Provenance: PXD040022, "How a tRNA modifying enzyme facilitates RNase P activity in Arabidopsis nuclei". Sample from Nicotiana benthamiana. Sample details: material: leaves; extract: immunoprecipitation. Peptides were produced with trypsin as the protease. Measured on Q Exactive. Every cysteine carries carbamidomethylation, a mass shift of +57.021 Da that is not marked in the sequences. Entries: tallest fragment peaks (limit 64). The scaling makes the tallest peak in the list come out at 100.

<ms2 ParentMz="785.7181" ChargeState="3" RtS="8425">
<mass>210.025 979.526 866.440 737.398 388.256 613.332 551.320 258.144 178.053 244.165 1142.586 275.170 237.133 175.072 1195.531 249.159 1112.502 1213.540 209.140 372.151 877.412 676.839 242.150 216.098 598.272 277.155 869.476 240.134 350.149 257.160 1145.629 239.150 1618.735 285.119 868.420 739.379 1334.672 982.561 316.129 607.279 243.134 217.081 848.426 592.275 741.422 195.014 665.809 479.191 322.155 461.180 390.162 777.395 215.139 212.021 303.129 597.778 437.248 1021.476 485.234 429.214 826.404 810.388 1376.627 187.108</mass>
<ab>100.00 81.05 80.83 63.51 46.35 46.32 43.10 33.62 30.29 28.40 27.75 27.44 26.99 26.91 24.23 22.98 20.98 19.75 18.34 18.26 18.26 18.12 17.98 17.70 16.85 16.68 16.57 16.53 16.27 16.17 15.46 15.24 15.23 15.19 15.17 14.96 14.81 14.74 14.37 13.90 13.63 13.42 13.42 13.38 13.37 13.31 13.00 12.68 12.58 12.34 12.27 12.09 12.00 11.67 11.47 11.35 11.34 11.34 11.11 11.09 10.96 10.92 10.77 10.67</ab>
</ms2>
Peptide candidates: no confident match